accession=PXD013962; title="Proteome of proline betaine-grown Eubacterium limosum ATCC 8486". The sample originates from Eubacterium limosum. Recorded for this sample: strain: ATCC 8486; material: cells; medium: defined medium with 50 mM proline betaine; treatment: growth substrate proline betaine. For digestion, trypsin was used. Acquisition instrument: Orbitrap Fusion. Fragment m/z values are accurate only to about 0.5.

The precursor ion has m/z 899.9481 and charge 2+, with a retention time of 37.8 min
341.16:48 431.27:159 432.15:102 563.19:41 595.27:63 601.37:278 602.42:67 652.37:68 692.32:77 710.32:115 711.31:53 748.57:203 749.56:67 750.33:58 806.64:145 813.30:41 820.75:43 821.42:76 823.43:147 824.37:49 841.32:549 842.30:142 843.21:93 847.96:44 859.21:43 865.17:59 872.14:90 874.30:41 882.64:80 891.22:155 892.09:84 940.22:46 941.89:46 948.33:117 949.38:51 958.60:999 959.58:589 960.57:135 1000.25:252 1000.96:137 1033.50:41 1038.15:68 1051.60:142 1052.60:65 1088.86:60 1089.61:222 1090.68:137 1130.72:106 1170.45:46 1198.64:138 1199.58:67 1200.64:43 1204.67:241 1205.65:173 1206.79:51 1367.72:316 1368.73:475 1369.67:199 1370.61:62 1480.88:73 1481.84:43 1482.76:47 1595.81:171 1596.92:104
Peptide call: ASC(+57.02)IYDMPLFGINLGK (confidence 99%)
Modified residues: carbamidomethylation on C3 | Chemical formula: C81H127N19O23S2 | Error: +1.3 ppm | Explained intensity: 73% | Bond coverage: 10 of 15 | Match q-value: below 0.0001 | Observed mass: 1797.882 Da | Residues whose order the peaks leave open: A1-C3, P8-L9, G11-I12, G15-K16
Marked peaks:
y4	431.27
y6	601.37
y7	748.57
y9	958.60
y10	1089.61
y11	1204.67
y12	1367.72
y13	1480.88
b5	595.27
b6	710.32
b7	841.32
b9	1051.60
b10	1198.64
b12	1368.73
b13	1482.76
b14	1595.81
b6-H2O	692.32
b7-H2O	823.43
b9-H2O	1033.50
a7	813.30
p-H2O 2+	891.22
y6 M+1	602.42
b6 M+1	711.31
y7 M+1	749.56
b7 M+1	842.30
y9 M+1	959.58
b9 M+1	1052.60
y10 M+1	1090.68
b10 M+1	1199.58
y11 M+1	1205.65
b12 M+1	1369.67
y13 M+1	1481.84
b14 M+1	1596.92